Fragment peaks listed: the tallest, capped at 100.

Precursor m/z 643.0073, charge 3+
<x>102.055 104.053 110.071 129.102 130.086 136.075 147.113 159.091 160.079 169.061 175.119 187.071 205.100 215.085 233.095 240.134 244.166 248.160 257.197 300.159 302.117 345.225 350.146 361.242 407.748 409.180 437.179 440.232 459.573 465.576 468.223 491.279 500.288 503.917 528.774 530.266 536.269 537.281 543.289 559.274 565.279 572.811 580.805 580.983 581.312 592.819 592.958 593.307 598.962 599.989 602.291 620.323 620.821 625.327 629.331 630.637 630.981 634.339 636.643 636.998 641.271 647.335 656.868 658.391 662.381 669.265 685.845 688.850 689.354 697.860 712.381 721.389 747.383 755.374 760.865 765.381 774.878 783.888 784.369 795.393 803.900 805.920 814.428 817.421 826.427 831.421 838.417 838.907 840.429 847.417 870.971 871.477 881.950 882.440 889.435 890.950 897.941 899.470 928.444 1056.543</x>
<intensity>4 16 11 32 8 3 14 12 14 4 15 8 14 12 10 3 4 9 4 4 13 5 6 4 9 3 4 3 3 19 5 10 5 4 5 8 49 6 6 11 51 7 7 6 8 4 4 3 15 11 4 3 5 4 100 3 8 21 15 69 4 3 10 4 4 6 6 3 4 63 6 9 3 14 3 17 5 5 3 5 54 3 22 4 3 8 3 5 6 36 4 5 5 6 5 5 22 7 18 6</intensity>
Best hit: EGLWEKKKYMGSELTK (high)
Modified residues: none
Chemical formula: C87H139N21O26S
Bond coverage: 13 of 15
Organism: Akkermansia muciniphila
Measured neutral mass: 1926.000 Da
Ion assignments: a1 = 102.055 | immonium M = 104.053 | y1-H2O = 129.102 | y1-NH3 = 130.086 | immonium Y = 136.075 | y1 = 147.113 | immonium W = 159.091 | b2-H2O = 169.061 | b2 = 187.071 | y2 = 248.160 | b3 = 300.159 | y3 = 361.242 | b4-H2O = 468.223 | b8-H2O 2+ = 491.279 | b8 2+ = 500.288 | y9 2+ = 528.774 | y13 3+ = 543.289 | b9-H2O 2+ = 572.811 | y14 3+ = 580.983 | y14 3+ 13C = 581.312 | y10 2+ = 592.819 | y15 3+ = 599.989 | y6 = 634.339 | p-H2O 3+ = 636.998 | b10 2+ = 647.335 | y11 2+ = 656.868 | y12-H2O 2+ = 712.381 | y12 2+ = 721.389 | y7 = 765.381 | b13-H2O 2+ = 774.878 | b13 2+ = 783.888 | y13-NH3 2+ = 805.920 | y13 2+ = 814.428 | b14-H2O 2+ = 831.421 | b14 2+ = 840.429 | y14 2+ = 870.971 | y14 2+ 13C = 871.477 | b15-H2O 2+ = 881.950 | b15-NH3 2+ = 882.440 | b15 2+ = 890.950 | y8 = 928.444 | y9 = 1056.543

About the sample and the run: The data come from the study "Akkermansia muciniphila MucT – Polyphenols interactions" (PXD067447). The sample derives from Akkermansia muciniphila ATCC BAA-835. Conditions of this sample: strain: MucT (ATCC BAA-835); material: cells; medium: basal medium; treatment: vehicle control; time: 21 h. Protein digestion was performed with trypsin. Fragmentation: HCD; instrument: Orbitrap Exploris 480.